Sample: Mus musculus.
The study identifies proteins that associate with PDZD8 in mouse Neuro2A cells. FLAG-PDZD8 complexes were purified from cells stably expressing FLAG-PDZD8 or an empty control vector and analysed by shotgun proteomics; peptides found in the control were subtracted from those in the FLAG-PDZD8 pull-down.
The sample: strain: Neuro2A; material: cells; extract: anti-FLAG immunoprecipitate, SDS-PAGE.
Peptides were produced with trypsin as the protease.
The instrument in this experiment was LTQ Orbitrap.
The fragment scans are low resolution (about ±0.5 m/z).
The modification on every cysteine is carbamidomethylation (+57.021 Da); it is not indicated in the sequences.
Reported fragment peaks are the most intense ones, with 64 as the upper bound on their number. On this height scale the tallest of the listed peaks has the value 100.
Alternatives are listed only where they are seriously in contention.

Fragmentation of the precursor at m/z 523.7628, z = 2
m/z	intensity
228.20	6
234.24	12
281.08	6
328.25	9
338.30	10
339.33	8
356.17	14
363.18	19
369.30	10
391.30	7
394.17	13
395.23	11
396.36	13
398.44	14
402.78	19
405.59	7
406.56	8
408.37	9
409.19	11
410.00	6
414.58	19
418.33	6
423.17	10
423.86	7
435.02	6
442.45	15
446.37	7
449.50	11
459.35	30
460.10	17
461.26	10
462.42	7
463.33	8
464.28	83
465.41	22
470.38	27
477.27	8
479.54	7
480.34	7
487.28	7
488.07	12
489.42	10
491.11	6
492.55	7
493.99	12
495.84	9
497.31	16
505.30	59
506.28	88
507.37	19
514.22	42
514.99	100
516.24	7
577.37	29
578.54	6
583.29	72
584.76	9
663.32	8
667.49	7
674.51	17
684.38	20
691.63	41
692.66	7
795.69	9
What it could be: {"(pyro)-QMINLTESK": "high"}
Elemental formula: C44H75N11O16S; Error: -0.3 ppm; Backbone bonds with an ion: 6 of 8; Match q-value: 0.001; Precursor neutral mass: 1045.511 Da; Order taken from the database: Q1-M2, S8-K9
Labelled peaks:
234.24: y2
363.18: y3
464.28: y4
577.37: y5
691.63: y6
402.78: y7++
356.17: b3
470.38: b4
583.29: b5
684.38: b6
446.37: y4-H2O
667.49: b6-NH3
328.25: a3
514.99: precursor-H2O++
465.41: y4 isotope
578.54: y5 isotope
692.66: y6 isotope